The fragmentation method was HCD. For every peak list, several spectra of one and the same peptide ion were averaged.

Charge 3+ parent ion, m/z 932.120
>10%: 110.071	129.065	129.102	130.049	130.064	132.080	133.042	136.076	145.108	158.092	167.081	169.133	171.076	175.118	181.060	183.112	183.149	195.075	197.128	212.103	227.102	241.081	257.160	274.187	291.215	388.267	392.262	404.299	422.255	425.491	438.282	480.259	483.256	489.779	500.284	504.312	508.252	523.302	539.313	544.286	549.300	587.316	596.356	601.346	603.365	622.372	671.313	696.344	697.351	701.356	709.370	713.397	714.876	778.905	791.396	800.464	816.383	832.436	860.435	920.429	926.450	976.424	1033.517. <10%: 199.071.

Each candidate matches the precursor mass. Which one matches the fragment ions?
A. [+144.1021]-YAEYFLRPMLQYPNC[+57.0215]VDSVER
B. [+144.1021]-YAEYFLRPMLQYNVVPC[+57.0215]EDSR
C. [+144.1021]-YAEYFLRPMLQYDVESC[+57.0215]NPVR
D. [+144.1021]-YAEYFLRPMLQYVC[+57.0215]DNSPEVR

Chosen: D ([+144.1021]-YAEYFLRPMLQYVC[+57.0215]DNSPEVR).

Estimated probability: 0.99
Peak labels:
133.04: immonium C(cam)
136.08: immonium Y
145.11: tag ion
158.09: y1-NH3
175.12: y1
227.10: int(PE)
257.16: y2-NH3
274.19: y2
480.26: a3
483.26: y4-NH3
500.28: y4
508.25: b3
544.29: b7++
587.32: y5
671.31: b4
701.36: y6
714.88: b10++
778.91: b11++
816.38: y7
860.44: b12++
926.45: precursor-NH3+++
976.42: y8